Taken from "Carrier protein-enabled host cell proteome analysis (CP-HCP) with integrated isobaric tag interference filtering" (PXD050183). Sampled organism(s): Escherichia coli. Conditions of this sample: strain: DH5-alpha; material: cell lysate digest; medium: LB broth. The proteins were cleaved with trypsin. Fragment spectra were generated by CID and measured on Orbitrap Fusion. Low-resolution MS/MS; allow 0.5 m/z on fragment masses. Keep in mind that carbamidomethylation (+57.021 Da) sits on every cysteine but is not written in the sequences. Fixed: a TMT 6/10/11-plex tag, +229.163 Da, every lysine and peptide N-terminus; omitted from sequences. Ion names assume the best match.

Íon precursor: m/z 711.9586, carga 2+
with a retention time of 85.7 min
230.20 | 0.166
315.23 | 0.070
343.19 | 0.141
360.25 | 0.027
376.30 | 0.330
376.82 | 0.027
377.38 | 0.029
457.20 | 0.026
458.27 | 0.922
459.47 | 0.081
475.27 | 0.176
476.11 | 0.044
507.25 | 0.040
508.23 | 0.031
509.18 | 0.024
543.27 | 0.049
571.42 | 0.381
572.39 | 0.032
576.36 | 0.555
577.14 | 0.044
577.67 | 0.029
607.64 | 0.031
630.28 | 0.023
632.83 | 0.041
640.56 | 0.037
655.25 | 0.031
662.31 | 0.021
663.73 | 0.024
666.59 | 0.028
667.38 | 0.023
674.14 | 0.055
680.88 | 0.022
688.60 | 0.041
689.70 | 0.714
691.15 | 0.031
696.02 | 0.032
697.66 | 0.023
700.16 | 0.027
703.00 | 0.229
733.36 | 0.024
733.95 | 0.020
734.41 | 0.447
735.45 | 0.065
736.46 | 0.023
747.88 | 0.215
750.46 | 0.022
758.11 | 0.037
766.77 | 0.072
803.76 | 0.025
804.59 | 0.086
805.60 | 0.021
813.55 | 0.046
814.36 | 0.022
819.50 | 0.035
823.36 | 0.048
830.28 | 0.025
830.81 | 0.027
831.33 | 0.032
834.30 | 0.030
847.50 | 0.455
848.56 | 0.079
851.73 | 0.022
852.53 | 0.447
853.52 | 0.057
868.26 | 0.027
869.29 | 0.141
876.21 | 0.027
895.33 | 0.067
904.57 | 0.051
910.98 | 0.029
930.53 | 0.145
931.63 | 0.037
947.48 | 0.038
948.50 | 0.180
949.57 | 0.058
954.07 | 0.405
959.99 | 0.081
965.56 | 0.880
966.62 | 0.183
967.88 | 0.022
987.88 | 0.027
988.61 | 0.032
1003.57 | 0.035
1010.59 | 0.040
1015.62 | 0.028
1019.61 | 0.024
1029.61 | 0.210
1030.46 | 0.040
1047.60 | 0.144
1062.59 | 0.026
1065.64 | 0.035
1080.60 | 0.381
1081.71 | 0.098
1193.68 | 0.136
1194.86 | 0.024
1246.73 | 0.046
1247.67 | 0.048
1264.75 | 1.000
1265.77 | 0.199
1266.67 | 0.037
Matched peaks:
458.27	b2
965.56	y6
689.70	y4
576.36	y3
847.50	b5
734.41	b4
852.53	y5
571.42	b3
1080.60	y7
376.30	y1
703.00	precursor-H2O^2
1029.61	b7-H2O
966.62	y6 iso1
948.50	b6
475.27	y2
930.53	b6-H2O
1047.60	b7
343.19	b1
1081.71	y7 iso1
848.56	b5 iso1
315.23	a1
735.45	b4 iso1
949.57	b6 iso1
853.52	y5 iso1
543.27	a3
476.11	y2 iso1
1030.46	b7-H2O iso1
931.63	b6-H2O iso1
819.50	a5
572.39	b3 iso1
1062.59	y7-H2O
1019.61	a7
Likeliest peptide: LDLYITVK - high
PTMs: only the fixed ones; Mass error: +8.9 ppm; Share of listed intensity explained: 64%; Bond coverage: 7 of 7; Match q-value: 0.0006; Protein match: Small ribosomal subunit protein uS9 (rpsI, P0A7X5); Protein positions: 61-68; Taxon: Escherichia coli; Precursor neutral mass: 1421.903 Da; Order not shown by the fragments: none